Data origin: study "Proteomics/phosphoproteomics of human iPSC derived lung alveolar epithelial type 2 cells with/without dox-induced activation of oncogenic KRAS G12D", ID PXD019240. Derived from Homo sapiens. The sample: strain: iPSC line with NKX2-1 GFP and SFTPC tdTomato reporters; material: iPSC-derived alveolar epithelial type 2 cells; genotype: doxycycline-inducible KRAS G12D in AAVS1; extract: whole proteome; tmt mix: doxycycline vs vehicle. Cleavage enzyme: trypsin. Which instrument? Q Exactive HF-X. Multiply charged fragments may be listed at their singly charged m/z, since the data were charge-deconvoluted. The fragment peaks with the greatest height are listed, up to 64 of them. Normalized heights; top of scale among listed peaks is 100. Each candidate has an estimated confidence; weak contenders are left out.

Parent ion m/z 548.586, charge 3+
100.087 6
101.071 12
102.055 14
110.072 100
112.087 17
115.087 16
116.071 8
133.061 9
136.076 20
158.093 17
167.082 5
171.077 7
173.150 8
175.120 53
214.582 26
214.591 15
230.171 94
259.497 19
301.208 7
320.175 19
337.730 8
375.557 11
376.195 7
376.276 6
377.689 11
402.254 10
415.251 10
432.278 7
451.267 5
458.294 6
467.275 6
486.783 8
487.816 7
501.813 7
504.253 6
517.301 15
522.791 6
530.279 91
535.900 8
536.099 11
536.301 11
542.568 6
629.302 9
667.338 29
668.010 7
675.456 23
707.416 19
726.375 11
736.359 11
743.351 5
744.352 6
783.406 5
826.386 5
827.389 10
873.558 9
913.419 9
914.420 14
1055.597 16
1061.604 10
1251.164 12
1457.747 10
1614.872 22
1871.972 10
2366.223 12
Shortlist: {"(tmt)-NADHSM(ox)NYQYR": 0.98}
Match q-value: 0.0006 | Protein: Interleukin enhancer-binding factor 3 (ILF3, Q12906) | Residues whose order the peaks leave open: N1-A2, Y8-Y10
Fragment ions: y1 175.12; y4 629.30; y5 743.35; b2 415.25; b3 530.28; b4 667.34; b5^2 377.69; y1-NH3 158.09; y2-H2O 320.18; y6-CH4SO 826.39; y7-CH4SO 913.42; b5-H2O 736.36; imm. Q 101.07; imm. H 110.07; imm. R-NH3 112.09; imm. Y 136.08; tag ion 230.17